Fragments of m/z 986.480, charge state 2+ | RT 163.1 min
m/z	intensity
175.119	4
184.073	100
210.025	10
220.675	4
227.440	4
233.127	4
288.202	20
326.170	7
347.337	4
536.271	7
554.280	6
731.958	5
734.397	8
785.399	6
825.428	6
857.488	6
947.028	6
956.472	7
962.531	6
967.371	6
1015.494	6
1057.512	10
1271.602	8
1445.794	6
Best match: [Gln->pyro-Glu]-QVIETFDVTMFFQDLR (prob. 90%)
Modifications: cyclisation to pyroglutamate on the N-terminus | Molecular formula: C91H134N20O27S | Explained intensity: 27% | Cleavages seen: 7 of 15 | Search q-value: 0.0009 | From protein: Apolipoprotein B-100 (apoba, A0A1S3SQ44) | Position in protein: 2216-2231 | Taxon: Salmo salar | Residues whose order the peaks leave open: Q1-T5, D7-V8, F11-D14
Peak assignments: 175.119: y1+, 288.202: y2+, 536.271: b5-H2O+, 554.280: b5+, 825.428: y6+, 956.472: y7+, 1057.512: y8+, 1271.602: y10+

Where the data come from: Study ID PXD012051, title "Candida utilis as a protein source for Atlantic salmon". Taxonomy: Salmo salar. Experimental condition: material: blood plasma. Protein digestion was performed with trypsin. What were the spectra measured on? Q Exactive.